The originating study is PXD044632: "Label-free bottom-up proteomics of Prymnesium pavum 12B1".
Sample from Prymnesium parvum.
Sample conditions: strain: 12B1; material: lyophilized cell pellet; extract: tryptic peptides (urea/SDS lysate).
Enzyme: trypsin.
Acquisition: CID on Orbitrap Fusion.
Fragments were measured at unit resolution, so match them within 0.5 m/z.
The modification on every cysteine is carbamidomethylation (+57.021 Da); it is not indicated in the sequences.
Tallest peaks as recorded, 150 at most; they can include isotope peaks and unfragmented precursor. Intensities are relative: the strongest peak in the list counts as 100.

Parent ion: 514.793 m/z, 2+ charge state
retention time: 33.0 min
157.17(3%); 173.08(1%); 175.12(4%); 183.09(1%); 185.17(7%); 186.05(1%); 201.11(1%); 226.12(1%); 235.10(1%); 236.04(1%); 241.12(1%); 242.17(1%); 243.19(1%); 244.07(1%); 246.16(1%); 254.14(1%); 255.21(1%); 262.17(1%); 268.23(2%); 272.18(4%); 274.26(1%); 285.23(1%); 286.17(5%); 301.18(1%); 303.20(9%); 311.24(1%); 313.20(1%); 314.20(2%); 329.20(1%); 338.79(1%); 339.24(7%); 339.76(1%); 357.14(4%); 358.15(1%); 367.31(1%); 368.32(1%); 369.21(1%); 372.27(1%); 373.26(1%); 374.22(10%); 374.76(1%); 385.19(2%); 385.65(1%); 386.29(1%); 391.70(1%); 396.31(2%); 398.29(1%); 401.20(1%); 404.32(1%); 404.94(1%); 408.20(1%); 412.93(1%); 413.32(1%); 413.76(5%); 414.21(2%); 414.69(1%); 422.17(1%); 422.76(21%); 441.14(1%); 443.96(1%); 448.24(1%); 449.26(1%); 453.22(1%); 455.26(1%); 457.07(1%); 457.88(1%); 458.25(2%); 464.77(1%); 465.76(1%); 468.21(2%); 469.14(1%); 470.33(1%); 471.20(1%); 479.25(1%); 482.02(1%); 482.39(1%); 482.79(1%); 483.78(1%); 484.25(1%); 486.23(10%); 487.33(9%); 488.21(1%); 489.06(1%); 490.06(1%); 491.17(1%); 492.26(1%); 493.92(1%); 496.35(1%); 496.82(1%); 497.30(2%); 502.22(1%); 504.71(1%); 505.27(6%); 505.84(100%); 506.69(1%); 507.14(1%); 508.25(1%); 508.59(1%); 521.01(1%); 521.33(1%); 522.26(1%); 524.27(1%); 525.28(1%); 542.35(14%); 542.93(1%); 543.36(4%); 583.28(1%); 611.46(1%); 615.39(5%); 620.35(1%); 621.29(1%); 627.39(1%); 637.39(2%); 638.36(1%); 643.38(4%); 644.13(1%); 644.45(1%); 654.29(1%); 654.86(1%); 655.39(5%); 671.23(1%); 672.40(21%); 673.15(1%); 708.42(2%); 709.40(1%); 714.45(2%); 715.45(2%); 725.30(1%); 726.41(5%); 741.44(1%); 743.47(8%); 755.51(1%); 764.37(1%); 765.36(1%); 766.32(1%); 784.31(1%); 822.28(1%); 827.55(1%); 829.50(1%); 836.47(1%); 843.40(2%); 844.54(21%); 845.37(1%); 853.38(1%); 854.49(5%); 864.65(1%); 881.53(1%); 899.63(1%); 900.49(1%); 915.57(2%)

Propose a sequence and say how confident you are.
{"IATAGQLAQR": "firm, 99%"}

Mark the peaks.
175.12: y1
303.20: y2
374.22: y3
487.33: y4
615.39: y5
672.40: y6
743.47: y7
844.54: y8
422.76: y8 2+
458.25: y9 2+
185.17: b2
414.21: b5
542.35: b6
854.49: b9
413.76: y8-H2O 2+
339.24: b4-H2O
505.84: parent-H2O 2+
488.21: y4 M+1
845.37: y8 M+1

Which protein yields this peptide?
Urease (AB1Y20_023302, A0AB34JCS5), residues 13 to 22.

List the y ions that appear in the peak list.
y1, y2, y3, y4, y5, y6, y7, y8 and y9.